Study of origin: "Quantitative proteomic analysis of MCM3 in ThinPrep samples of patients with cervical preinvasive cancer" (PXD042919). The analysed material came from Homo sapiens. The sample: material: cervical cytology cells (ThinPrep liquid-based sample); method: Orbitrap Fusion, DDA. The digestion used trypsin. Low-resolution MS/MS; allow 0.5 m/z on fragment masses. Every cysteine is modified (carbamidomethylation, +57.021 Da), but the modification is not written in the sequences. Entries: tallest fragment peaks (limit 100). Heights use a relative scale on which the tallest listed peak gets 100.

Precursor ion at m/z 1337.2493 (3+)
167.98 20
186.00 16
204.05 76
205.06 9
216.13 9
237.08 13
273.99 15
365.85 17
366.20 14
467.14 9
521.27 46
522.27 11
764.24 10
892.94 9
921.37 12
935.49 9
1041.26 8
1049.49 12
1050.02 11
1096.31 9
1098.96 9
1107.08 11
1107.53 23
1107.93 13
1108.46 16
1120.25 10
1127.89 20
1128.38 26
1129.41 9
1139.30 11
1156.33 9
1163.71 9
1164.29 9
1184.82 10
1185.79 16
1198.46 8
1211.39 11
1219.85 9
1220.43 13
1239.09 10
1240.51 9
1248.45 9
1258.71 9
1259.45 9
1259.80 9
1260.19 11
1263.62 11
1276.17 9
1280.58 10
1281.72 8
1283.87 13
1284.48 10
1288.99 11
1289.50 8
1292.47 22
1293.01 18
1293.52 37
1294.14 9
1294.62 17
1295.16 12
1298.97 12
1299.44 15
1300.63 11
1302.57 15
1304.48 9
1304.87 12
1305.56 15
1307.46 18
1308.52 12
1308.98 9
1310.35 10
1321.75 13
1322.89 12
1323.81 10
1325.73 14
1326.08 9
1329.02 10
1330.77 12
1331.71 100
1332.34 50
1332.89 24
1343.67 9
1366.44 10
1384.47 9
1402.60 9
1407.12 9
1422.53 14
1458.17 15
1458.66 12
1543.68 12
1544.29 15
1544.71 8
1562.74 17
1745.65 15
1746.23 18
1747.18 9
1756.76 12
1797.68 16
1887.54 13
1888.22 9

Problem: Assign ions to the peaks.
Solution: 521.27 y5+ | 764.24 y7+ | 1280.58 y11+ | 1049.49 y18++ | 1107.53 y19++ | 1458.17 y25++ | 1543.68 y27++ | 1887.54 y32++ | 1258.71 y32+++ | 237.08 b2+ | 467.14 b4+ | 1096.31 b9+ | 1797.68 b15+ | 1127.89 b19++ | 1184.82 b20++ | 1220.43 b21++ | 1284.48 b22++ | 1422.53 b24++ | 1745.65 b29++ | 1259.80 b32+++ | 216.13 y2-H2O+ | 1263.62 y11-NH3+ | 1304.48 b11-H2O+ or y33+++ | 522.27 y5+ 13C | 1281.72 y11+ 13C

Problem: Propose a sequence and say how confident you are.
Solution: {"VHTECCHGDLLECADDRADLAKYICENQDSISSK": 0.98}